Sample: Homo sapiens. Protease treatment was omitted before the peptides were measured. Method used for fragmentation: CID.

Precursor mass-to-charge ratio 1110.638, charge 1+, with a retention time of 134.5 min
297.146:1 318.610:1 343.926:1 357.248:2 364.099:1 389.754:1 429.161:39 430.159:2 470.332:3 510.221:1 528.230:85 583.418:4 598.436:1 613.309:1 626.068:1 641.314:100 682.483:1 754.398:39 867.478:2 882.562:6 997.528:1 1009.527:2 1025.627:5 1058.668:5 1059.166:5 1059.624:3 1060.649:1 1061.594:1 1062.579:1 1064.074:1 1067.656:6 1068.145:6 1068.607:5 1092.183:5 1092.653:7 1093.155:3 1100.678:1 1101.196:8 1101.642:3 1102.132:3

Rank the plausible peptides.
[+42.0106]-ADAEVIILPK
P(correct): 0.99

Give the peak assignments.
641.314 b(6)+, 528.230 b(5)+, 754.398 b(7)+, 429.161 b(4)+, 882.562 y(8)+, 583.418 y(5)+, 470.332 y(4)+, 357.248 y(3)+, 867.478 b(8)+, 682.483 y(6)+, 510.221 b(5)-H2O+

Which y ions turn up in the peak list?
y3, y4, y5, y6 and y8.

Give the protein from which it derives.
H/ACA ribonucleoprotein complex subunit DKC1 (DKC1, O60832), residues 2 to 11.

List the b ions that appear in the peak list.
b4, b5, b6, b7 and b8.

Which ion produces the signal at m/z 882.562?
The annotation at m/z 882.562 is y(8)+, which stands for the last 8 residues (AEVIILPK), charge 1+.